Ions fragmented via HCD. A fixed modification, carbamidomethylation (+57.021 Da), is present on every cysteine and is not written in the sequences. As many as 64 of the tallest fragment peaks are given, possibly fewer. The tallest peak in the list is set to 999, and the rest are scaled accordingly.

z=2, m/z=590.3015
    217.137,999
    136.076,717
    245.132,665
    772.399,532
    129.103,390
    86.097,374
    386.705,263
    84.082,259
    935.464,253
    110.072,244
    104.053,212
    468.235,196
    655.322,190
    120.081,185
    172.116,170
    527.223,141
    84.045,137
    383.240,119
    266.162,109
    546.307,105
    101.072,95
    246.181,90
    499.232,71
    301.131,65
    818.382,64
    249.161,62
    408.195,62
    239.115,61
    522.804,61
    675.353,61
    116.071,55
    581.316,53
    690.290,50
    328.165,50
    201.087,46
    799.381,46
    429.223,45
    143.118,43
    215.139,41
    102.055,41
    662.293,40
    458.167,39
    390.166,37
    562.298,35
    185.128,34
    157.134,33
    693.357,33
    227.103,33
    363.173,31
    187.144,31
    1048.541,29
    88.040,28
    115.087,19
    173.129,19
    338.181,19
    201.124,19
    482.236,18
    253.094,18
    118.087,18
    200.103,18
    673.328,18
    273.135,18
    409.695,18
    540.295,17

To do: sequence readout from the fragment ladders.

Precursor (2+) at m/z 590.3015: neutral mass 1178.588 Da.

y series (read from the C-terminus; start 19.018, water plus a proton):
y1 118.087: +99.069 = V
y2 246.181: +128.094 = K
y3 383.240: +137.059 = H
y4 546.307: +163.067 = Y
y5 675.353: +129.046 = E
y6 772.399: +97.046 = P
y7 935.464: +163.065 = Y
y8 1048.541: +113.077 = L/I
Mass difference, last y ion to MH+: 131.05 = M

b ladder as read from the N-terminus, with a proton (1.007) as the base:
b2 245.132: +244.125 = a gap that could be F + P, or L/I + M
b3 408.195: +163.063 = Y

Match = MLYPEYHKV, mass (calc.) = 1178.579 Da. The steps do not tell L from I, so the letters chosen there are not shown by the ladders.

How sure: confident
Ions assigned: 84.045 [imm. E-H2O]; 84.082 [imm. K-NH3]; 86.097 [imm. L/I]; 102.055 [imm. E]; 104.053 [imm. M]; 110.072 [imm. H]; 118.087 [y1]; 136.076 [imm. Y]; 217.137 [a2]; 227.103 [int. PE]; 245.132 [b2]; 246.181 [y2]; 266.162 [int. HK]; 273.135 [int. YH-CO]; 301.131 [int. YH]; 338.181 [y5²⁺]; 383.240 [y3]; 386.705 [y6²⁺]; 390.166 [int. YPE]; 408.195 [b3]; 429.223 [int. YHK]; 468.235 [y7²⁺]; 527.223 [int. PEYH]; 546.307 [y4]; 655.322 [int. PEYHK]; 675.353 [y5]; 772.399 [y6]; 935.464 [y7]; 1048.541 [y8]